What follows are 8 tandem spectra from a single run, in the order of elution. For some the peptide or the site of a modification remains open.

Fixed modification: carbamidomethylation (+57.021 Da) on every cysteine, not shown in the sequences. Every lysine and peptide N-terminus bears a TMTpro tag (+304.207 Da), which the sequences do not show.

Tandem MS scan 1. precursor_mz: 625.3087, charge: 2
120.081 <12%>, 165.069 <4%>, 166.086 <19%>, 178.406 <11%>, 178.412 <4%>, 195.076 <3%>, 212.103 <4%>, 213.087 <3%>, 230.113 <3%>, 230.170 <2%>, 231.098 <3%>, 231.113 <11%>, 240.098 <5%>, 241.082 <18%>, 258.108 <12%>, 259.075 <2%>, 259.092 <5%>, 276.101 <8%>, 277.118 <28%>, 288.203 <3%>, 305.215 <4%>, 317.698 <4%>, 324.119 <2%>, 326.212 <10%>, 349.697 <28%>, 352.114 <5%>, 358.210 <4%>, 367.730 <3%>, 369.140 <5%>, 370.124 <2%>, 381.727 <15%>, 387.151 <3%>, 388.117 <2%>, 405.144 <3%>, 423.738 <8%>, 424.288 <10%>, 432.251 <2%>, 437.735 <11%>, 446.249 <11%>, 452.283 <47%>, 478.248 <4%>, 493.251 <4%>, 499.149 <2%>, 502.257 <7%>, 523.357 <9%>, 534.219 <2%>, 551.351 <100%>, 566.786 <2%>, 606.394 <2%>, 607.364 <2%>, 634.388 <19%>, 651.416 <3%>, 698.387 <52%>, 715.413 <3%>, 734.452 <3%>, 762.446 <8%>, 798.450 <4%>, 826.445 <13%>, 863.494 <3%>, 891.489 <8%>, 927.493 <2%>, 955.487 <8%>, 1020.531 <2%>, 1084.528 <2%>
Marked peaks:
y1 166.086
b1 452.283
b2 551.351
b3 698.387
b4 826.445
b5 955.487
b6 1084.528
y2-H2O 277.118
y4-H2O 534.219
b3-CH4SO 634.388
b4-CH4SO 762.446
b5-CH4SO 891.489
b6-CH4SO 1020.531
a1 424.288
a2 523.357
a4 798.450
a5 927.493
int QE-CO 230.113
int EE-CO 231.098
int QE-H2O 240.098
int EE-H2O 241.082
int QE 258.108
int EE 259.092
int M[+15.9949]Q 276.101
int QEE-H2O 369.140
int QEE 387.151
int M[+15.9949]QE 405.144
F immonium 120.081
whole tag 305.215
Likeliest peptide: FVM[+15.9949]QEEF
Posterior probability: 99%

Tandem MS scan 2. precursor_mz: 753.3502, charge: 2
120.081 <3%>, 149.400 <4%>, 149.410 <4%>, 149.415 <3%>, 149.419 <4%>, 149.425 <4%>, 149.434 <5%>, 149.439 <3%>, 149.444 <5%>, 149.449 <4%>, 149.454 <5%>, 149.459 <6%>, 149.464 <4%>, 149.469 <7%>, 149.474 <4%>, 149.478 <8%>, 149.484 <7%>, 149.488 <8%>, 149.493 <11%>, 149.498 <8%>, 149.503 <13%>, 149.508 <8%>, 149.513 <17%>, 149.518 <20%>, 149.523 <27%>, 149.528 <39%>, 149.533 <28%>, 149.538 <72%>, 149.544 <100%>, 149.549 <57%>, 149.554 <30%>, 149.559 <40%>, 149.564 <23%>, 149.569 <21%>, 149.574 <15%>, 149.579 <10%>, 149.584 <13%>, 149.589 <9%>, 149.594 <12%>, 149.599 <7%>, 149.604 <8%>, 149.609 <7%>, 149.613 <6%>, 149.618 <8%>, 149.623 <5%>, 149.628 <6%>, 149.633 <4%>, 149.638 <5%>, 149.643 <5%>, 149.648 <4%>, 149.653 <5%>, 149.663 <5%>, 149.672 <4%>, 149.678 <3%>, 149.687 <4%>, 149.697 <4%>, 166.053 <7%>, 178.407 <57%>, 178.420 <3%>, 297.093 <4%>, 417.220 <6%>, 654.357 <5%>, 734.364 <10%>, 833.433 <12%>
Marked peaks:
y2 297.093
b4 734.364
b5 833.433
F immonium 120.081
Likeliest peptide: EDANVFASAM[+15.9949]M
Posterior probability: 15%
Runners-up: EDANVFASAMM[+15.9949] (10%)

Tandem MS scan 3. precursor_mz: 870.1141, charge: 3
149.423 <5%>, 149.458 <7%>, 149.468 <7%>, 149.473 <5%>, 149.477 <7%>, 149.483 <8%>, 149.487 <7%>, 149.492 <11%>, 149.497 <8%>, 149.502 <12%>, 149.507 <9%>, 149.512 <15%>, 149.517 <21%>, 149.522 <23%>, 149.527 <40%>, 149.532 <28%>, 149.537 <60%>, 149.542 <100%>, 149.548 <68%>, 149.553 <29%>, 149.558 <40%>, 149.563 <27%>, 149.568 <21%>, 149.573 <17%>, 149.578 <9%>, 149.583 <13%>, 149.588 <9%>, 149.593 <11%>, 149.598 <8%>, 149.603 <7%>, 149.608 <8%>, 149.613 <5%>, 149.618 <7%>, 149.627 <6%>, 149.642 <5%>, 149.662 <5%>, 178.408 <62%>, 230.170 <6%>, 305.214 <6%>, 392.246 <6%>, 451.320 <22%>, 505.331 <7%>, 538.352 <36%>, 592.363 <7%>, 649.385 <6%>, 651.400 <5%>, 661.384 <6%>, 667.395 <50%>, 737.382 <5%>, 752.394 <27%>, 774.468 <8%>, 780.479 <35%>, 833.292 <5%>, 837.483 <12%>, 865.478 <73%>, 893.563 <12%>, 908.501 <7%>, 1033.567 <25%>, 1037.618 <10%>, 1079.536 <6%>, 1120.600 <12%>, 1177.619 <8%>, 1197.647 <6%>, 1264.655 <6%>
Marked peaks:
y1 451.320
y2 538.352
y3 667.395
y4 780.479
y5 893.563
y7 1037.618
y8 1197.647
b1 392.246
b2 505.331
b3 592.363
b4 752.394
b5 865.478
b7 1033.567
b8 1120.600
b9 1177.619
b10 1264.655
y3-H2O 649.385
a5 837.483
whole tag 305.214
Likeliest peptide: SLSCLPASGSM[+15.9949]CGSLIESK
Posterior probability: 99%

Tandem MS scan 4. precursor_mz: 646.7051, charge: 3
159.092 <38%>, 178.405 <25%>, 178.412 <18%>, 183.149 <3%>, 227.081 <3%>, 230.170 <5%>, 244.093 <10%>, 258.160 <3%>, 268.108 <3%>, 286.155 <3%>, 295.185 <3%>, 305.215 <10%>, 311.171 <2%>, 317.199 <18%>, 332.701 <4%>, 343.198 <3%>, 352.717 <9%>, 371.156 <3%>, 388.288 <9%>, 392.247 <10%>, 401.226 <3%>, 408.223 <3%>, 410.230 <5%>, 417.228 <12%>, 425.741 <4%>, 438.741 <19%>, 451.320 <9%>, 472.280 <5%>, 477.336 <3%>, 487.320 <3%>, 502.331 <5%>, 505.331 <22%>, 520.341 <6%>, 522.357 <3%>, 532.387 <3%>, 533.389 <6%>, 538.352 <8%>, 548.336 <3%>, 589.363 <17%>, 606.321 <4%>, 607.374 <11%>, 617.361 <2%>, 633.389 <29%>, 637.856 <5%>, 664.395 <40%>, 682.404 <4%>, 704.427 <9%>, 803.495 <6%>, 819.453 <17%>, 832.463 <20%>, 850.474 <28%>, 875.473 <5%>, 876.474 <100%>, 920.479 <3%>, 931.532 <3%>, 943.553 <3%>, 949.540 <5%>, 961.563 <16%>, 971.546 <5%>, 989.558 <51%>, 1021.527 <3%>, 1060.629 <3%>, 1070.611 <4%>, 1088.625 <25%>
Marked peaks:
y1 451.320
y2 538.352
y3 607.374
y4 664.395
y4 2+ 332.701
y5 850.474
y5 2+ 425.741
y6 949.540
b1 392.247
b2 505.331
b3 633.389
b4 704.427
b5 819.453
b6 876.474
b7 989.558
b8 1088.625
y2-H2O 520.341
y3-H2O 589.363
y3-H2O 2+ 295.185
y5-H2O 832.463
y5-NH3 2+ 417.228
y6-H2O 931.532
b2-H2O 487.320
b7-H2O 971.546
b8-H2O 1070.611
a2 477.336
a7 961.563
a8 1060.629
int ADG 244.093
int VW-CO 258.160
int VW 286.155
W immonium 159.092
whole tag 305.215
Likeliest peptide: SIQADGLVWGS[-18.0106]SK
Posterior probability: 45%
Runners-up: SIQADGLVWGSS[-18.0106]K (45%)

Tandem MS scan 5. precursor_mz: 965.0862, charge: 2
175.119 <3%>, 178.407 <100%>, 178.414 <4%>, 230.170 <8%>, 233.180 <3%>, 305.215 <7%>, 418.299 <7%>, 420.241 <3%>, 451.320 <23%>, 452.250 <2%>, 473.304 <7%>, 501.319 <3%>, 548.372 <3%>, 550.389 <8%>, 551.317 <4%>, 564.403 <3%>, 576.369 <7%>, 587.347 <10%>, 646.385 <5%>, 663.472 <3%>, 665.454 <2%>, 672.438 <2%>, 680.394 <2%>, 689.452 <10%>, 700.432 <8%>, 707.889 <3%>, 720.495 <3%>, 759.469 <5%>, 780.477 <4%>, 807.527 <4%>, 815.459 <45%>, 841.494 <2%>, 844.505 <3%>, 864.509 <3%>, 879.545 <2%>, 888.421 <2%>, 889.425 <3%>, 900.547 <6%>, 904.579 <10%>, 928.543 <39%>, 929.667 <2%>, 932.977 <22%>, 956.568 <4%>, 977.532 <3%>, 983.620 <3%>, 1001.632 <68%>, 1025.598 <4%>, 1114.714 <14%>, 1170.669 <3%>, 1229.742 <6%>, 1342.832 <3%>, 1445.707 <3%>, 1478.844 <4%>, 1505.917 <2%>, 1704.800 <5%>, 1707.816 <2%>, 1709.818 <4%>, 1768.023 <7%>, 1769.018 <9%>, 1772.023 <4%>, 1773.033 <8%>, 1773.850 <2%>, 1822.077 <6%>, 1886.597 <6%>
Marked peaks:
y1 451.320
y2 550.389
y3 663.472
y4 720.495
y5 807.527
y6 904.579
y7 1001.632
y7 2+ 501.319
y8 1114.714
y9 1229.742
y10 1342.832
b2 473.304
b3 587.347
b4 700.432
b5 815.459
b6 928.543
b7 1025.598
b12 1478.844
y7-H2O 983.620
a4 672.438
a6 900.547
prec-NH3 2+ 956.568
int PPSGI 452.250
int PPSGIV 551.317
whole tag 305.215
Likeliest peptide: PANIDLPPSGIVK
Posterior probability: 99%

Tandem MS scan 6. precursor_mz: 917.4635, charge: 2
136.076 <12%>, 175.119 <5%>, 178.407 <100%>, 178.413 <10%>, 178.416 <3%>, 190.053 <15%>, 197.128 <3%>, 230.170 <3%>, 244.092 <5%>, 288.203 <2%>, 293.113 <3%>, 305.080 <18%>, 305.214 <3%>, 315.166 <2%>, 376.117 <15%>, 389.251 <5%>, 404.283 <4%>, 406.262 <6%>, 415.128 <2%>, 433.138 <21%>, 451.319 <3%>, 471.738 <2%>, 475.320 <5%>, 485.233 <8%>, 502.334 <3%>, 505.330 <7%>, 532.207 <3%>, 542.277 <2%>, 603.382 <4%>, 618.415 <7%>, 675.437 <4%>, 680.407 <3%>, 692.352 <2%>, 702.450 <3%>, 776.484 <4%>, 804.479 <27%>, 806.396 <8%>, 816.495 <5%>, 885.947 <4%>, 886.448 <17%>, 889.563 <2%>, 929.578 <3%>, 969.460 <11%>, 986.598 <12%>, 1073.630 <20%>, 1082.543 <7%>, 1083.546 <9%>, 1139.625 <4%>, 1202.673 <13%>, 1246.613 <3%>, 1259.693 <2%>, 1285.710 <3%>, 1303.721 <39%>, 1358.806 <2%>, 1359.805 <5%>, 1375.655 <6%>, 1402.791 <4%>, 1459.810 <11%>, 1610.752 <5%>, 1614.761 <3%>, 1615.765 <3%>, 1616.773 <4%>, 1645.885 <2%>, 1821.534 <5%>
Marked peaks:
b1 406.262
b4 692.352
b5 806.396
b6 969.460
b7 1082.543
Y immonium 136.076
whole tag 305.214
b7 isotope 1083.546
Likeliest peptide: TNGDNYLYEIQLS
Posterior probability: 85%

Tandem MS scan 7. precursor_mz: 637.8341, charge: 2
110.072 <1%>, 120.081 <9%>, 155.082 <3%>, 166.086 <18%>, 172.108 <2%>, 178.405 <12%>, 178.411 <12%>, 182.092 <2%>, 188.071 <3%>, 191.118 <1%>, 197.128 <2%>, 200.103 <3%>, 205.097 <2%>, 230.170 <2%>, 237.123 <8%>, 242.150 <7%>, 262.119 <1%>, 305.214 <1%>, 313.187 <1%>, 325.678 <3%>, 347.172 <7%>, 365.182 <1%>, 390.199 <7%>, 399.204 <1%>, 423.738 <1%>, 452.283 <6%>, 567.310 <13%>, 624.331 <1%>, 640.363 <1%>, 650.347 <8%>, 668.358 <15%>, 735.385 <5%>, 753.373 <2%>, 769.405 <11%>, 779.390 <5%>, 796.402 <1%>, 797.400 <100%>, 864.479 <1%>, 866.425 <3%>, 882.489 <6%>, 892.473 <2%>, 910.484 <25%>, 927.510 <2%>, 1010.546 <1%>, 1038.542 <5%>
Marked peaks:
y1 166.086
y2 237.123
y3 365.182
b1 452.283
b2 567.310
b3 668.358
b4 797.400
b5 910.484
b6 1038.542
y3-H2O 347.172
b3-H2O 650.347
b4-H2O 779.390
b5-H2O 892.473
a3 640.363
a4 769.405
a5 882.489
a6 1010.546
int QA-CO 172.108
int QA 200.103
int IQ 242.150
int IQA 313.187
F immonium 120.081
whole tag 305.214
Likeliest peptide: FDTEIQAF
Posterior probability: 99%

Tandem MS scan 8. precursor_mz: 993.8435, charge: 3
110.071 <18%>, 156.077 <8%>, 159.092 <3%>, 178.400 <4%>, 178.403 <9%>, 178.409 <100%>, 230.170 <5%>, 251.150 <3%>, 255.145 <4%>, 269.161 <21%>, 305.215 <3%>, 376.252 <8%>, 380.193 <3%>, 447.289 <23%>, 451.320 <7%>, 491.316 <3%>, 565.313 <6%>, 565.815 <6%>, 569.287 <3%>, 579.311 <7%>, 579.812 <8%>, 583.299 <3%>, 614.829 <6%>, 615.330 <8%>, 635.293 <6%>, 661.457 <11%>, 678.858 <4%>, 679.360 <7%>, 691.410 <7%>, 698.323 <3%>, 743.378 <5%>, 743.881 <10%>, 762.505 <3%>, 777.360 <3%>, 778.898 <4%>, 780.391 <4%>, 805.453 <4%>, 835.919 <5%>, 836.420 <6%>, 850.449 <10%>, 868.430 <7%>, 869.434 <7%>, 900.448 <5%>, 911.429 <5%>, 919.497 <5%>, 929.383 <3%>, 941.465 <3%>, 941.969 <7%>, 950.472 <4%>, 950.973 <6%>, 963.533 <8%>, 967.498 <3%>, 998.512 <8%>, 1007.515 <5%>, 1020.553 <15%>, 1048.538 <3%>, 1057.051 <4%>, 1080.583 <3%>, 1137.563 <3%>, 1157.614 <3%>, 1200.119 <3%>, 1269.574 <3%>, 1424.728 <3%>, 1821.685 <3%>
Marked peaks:
y2 269.161
y4 583.299
y5 698.323
y7 868.430
y8 967.498
y9 1080.583
b2 491.316
b5 850.449
b6 963.533
b7 1020.553
b8 1157.614
b8 2+ 579.311
b9 2+ 614.829
b10 2+ 678.858
b11 2+ 743.378
b12 2+ 778.898
b13 2+ 835.919
b15 2+ 950.472
y2-H2O 251.150
y3-NH3 380.193
b15-H2O 2+ 941.465
H immonium 110.071
W immonium 159.092
whole tag 305.215
b8 2+ isotope 579.812
b9 2+ isotope 615.330
b11 2+ isotope 743.881
b13 2+ isotope 836.420
y7 isotope 869.434
b15 2+ isotope 950.973
Likeliest peptide: SVTEEIGHAQEANQTLVGIDWQHL
Posterior probability: 99%

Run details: Sample origin: Homo sapiens. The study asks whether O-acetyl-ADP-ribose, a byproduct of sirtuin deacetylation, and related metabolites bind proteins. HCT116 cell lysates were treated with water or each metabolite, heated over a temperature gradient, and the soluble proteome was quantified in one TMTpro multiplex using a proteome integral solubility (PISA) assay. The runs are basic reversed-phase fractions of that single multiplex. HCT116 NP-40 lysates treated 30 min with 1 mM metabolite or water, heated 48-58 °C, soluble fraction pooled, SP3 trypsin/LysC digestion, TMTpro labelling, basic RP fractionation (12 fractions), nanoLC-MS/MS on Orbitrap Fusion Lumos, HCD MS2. Experimental condition: strain: HCT116; material: cell lysate; extract: soluble fraction after 48-58 °C heat gradient; multiplexed treatments: water control, O-acetyl-ADP-ribose, ADP-ribose, nicotinamide, NAD, AMP (1 mM each). Digest: trypsin. Recorded with HCD fragmentation (instrument: Orbitrap Fusion Lumos).